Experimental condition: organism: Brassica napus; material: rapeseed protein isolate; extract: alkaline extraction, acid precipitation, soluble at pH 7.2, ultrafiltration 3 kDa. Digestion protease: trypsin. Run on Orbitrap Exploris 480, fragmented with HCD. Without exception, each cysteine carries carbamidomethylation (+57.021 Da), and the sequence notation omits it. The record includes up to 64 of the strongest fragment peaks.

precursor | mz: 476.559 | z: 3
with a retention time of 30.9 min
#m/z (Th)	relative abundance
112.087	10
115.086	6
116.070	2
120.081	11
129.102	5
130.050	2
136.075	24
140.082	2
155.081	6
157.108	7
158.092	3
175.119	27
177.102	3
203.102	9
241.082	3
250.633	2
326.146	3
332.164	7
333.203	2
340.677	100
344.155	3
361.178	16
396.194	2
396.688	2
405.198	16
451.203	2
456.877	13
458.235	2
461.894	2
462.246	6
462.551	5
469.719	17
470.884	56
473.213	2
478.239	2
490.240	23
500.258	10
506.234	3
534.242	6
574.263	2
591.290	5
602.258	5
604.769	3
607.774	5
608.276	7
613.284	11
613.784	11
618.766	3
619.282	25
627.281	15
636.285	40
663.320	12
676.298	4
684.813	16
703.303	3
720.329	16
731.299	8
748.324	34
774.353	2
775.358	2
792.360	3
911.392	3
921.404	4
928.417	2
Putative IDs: {"RGFEEEYRGER": 0.99}
Modified residues: none
Intensity explained: 81%
Bonds covered: 8 of 10
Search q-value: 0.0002
Measured neutral mass: 1426.655 Da
Residues the ladder does not order: F3-E4, G9-E10
Assignments: y1 = 175.119, y3 = 361.178, y5^2 = 340.677, y6^2 = 405.198, y7^2 = 469.719, y9^2 = 607.774, y10^2 = 636.285, b4 = 490.240, b5 = 619.282, b6 = 748.324, b7 = 911.392, b10^2 = 627.281, y1-H2O = 157.108, y1-NH3 = 158.092, y3-NH3 = 344.155, y4-NH3 = 500.258, y4-NH3^2 = 250.633, y5-NH3 = 663.320, y5-NH3^2 = 332.164, y6-NH3 = 792.360, y6-H2O^2 = 396.194, y6-NH3^2 = 396.688, y7-NH3 = 921.404, b4-NH3 = 473.213, b5-NH3 = 602.258, b6-NH3 = 731.299, b10-NH3^2 = 618.766, a3 = 333.203, a4 = 462.246, a5 = 591.290, a6 = 720.329, prec-NH3^3 = 470.884, int. EYRG = 506.234, imm R-NH3 = 112.087, imm F = 120.081, imm Y = 136.075, y9^2 isotope = 608.276